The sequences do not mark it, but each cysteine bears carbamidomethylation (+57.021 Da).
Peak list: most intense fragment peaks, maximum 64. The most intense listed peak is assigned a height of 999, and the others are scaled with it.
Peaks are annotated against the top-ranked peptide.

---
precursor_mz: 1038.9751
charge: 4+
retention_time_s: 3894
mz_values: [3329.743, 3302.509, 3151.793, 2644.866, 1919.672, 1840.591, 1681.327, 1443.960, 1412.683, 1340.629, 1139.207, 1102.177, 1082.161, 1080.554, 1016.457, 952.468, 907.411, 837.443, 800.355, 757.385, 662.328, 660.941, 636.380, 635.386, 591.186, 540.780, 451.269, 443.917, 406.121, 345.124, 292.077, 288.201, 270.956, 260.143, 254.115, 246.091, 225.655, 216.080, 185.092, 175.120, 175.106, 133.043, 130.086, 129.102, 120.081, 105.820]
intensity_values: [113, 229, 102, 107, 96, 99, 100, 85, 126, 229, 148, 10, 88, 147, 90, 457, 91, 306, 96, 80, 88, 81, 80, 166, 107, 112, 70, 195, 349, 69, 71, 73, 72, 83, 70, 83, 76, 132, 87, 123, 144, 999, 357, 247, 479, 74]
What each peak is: [(175.120, "y1"), (288.201, "y2"), (451.269, "y3"), (635.386, "y5"), (837.443, "y7"), (952.468, "y8"), (1080.554, "y9"), (540.780, "y9^2"), (1340.629, "y11"), (1082.161, "y29^3"), (662.328, "y11-NH3^2"), (185.092, "b2-H2O"), (345.124, "b3-H2O"), (591.186, "b5-NH3"), (175.106, "a2"), (406.121, "int. CMN"), (120.081, "imm F"), (133.043, "imm C(cam)")]
First choice: TTCMNMIGCLDRPTSGAIFVDGENTAEMKDSDLAYLR
Confidence in the match: 0.90
Other possibilities: -
Molecular formula: C172H278N48O61S5
Calculated mass: 4151.8731 Da
Error: -0.4 ppm
Share of listed intensity explained: 56%
Bond coverage: 9 of 36
From protein: ABC transporter ATP-binding protein (FUT82_12190, A0A0B7GUL2)
Residues the ladder does not order: T1-G8, C9-A26, E27-M28, S31-D32, L33-A34

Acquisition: Experimental condition: material: cell pellet. The digestion used trypsin. The peptides were measured on Q Exactive.